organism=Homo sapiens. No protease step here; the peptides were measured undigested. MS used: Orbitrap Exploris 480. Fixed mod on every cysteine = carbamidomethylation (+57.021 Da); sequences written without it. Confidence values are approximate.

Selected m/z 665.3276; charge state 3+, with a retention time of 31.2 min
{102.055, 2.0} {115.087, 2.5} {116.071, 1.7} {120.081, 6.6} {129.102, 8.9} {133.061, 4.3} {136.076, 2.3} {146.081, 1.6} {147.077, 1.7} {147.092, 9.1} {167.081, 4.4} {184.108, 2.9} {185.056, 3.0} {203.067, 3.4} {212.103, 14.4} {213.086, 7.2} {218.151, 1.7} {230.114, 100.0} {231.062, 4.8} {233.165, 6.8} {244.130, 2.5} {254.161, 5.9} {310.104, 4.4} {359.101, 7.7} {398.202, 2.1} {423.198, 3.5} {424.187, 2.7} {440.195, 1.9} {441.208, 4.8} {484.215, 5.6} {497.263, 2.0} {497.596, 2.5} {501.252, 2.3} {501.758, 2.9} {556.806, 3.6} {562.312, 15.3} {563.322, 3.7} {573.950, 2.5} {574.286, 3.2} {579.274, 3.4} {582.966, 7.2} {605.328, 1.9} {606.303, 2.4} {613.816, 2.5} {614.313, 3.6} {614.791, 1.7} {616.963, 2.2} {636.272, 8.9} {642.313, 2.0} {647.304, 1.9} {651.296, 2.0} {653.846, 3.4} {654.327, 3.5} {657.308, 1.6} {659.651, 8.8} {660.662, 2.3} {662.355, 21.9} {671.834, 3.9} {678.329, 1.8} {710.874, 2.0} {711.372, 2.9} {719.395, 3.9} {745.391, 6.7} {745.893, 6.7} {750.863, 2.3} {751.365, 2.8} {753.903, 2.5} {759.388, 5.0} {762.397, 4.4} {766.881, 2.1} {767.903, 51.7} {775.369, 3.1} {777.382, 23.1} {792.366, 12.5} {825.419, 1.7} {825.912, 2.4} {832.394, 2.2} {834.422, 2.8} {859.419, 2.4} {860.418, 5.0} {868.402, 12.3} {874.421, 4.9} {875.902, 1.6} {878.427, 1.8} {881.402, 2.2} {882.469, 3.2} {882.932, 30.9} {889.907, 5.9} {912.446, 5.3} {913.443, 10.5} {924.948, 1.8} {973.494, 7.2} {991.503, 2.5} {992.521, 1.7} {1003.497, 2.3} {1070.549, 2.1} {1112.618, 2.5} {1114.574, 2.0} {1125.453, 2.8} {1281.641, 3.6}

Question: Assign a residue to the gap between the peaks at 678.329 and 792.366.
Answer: A gap of 114.037 fits asparagine (N), residue mass 114.043.

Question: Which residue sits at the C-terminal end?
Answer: It is asparagine (N).

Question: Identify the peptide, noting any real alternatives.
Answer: {"DDPRPPNPPKPMPNPNPN": "99%"}

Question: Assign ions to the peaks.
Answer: y1 at 133.061 | a2 at 203.067 | y2-H2O at 212.103 | y2-NH3 at 213.086 | y2 at 230.114 | b2 at 231.062 | b3-H2O at 310.104 | y4-H2O at 423.198 | y4-NH3 at 424.187 | internal PMPN at 440.195 | y4 at 441.208 | b4 at 484.215 | internal PRPPN at 562.312 | internal PMPNPN at 651.296 | p-NH3^3 at 659.651 | b12^2 at 671.834 | b6 at 678.329 | b14^2 at 777.382 | b7 at 792.366 | y15-NH3^2 at 825.419 | b15^2 at 825.912 | b16-NH3^2 at 874.421 | y16^2 at 882.469 | b16^2 at 882.932 | b10 at 1114.574

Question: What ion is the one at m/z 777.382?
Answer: That's b14^2 at m/z 777.382, in other words the first 14 residues (DDPRPPNPPKPMPN), charge 2+.

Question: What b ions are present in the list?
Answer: b2, b4, b6, b7, b10, b12, b14, b15 and b16.

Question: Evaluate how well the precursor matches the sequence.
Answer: m/z calculated: 665.3231. Resulting error: +6.7 ppm.

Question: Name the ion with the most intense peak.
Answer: You are looking at y2 at m/z 230.114, which corresponds to the last 2 residues (PN), charge 1+.